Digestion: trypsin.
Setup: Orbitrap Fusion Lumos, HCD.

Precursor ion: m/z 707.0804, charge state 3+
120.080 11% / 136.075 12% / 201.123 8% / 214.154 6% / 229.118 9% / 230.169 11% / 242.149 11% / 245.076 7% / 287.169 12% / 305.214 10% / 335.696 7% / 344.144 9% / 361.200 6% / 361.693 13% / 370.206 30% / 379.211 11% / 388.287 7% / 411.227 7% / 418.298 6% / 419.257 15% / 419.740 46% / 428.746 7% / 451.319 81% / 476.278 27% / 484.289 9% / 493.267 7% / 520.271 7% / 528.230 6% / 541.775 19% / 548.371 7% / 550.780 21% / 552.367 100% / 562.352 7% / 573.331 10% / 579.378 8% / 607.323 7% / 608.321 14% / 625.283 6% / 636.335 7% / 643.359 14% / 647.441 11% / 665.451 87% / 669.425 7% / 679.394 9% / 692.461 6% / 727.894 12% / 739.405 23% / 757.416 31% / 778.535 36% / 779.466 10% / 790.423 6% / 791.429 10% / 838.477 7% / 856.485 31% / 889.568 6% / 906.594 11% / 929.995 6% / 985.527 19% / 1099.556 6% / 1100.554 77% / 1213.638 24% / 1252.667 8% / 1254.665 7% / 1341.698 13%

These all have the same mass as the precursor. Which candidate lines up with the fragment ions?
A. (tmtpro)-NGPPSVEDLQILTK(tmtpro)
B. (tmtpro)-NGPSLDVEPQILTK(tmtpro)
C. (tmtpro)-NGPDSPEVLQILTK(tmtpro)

Candidate A. Matching b and y ions: 14 for A, 10 for B and 11 for C.

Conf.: 99%
Peaks accounted for: 201.123 (int. VE-CO); 214.154 (int. LQ-CO); 229.118 (int. VE); 242.149 (int. LQ); 245.076 (int. ED); 305.214 (whole tag); 344.144 (int. VED); 419.257 (b1); 451.319 (y1); 476.278 (b2); 528.230 (int. PSVED); 552.367 (y2); 573.331 (b3); 625.283 (int. PPSVED); 647.441 (y3-H2O); 665.451 (y3); 739.405 (b5-H2O); 757.416 (b5); 778.535 (y4); 838.477 (b6-H2O); 856.485 (b6); 889.568 (y5-NH3); 906.594 (y5); 985.527 (b7); 1100.554 (b8); 1213.638 (b9); 1341.698 (b10)